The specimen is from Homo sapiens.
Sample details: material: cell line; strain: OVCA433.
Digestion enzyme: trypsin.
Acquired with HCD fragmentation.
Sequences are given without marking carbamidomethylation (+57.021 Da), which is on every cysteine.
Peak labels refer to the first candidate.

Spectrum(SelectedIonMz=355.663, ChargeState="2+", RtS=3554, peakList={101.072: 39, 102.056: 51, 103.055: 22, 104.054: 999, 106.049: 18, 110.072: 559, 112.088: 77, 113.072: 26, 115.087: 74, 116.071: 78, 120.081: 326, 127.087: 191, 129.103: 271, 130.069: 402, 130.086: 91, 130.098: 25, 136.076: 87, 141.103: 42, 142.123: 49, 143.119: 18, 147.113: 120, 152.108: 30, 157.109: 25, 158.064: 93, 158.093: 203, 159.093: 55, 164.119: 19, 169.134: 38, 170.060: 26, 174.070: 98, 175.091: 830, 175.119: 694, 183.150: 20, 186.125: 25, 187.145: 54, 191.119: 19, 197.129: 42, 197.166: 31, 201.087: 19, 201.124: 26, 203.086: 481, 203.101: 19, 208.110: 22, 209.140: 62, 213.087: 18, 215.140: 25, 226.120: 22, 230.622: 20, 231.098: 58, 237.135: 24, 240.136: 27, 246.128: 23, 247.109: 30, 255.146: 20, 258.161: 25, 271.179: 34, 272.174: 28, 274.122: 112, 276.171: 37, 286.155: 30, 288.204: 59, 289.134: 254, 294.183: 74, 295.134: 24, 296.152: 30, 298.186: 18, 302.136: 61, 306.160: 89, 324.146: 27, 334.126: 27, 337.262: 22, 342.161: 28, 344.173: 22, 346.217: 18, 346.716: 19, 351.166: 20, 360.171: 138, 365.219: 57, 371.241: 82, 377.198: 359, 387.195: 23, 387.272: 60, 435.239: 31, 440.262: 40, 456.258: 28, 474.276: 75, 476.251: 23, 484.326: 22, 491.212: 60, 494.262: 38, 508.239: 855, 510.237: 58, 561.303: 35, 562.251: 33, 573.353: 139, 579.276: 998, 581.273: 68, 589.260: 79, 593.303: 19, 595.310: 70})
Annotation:
* 175.119 = y(1)
* 306.160 = y(2)
* 377.198 = y(3)
* 508.239 = y(4)
* 579.276 = y(5)
* 203.086 = b(2)
* 334.126 = b(3)
* 157.109 = y(1)-H2O
* 158.093 = y(1)-NH3
* 289.134 = y(2)-NH3
* 360.171 = y(3)-NH3
* 491.212 = y(4)-NH3
* 562.251 = y(5)-NH3
* 175.091 = a(2)
* 274.122 = int AMA
* 104.054 = Imm-M
* 112.088 = Imm-R-NH3
First choice: MAMAMR
Chance of being right: 98%
Mods: none | Molecular formula: C27H51N9O7S3 | Monoisotopic mass: 709.3074 Da | Intensity explained: 56% | Cleavages seen: 5 of 5 | Taxon: Homo sapiens | Measured neutral mass: 709.311 Da